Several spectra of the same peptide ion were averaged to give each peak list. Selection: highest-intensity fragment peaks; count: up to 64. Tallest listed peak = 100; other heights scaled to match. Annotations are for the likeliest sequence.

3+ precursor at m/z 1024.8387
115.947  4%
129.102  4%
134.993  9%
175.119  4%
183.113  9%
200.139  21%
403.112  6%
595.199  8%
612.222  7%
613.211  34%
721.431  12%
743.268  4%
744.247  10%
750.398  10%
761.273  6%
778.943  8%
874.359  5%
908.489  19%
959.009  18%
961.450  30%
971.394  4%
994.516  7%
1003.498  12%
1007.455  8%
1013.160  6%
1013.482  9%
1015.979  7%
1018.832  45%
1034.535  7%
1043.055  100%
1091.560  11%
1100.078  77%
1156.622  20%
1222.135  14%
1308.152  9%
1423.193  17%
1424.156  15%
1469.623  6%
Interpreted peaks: 175.12 = y1 +R | 721.43 = y14(2+) | 778.94 = y15(2+) +D | 908.49 = y18(2+) +GSD | 959.01 = y19(2+) +T | 994.52 = y20(2+) +A | 1043.06 = y21(2+) +P | 1100.08 = y22(2+) +N | 1156.62 = y23(2+) +I | 1222.14 = y24(2+) +M | 1308.15 = y26(2+) +GD | 1423.19 = y28(2+) +DD | 761.27 = b7 | 874.36 = b8 +I | 1034.54 = y21-NH3(2+) | 1091.56 = y22-NH3(2+) | 612.22 = b6-H2O | 613.21 = b6-NH3 | 743.27 = b7-H2O | 744.25 = b7-NH3 | 200.14 = a2 | 1018.83 = p-H2O(3+) | 403.11 = int DDGD
Top candidate: QVDDGDMINPATGSDDLGGTRASIGNVKLR (90%)
Mods: none
Chemical formula: C125H210N40O48S
Monoisotopic mass: 3071.4942 Da
Bonds covered: 12 of 29

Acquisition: The biological source of the sample is Escherichia coli. Tandem mass spectra were obtained by HCD.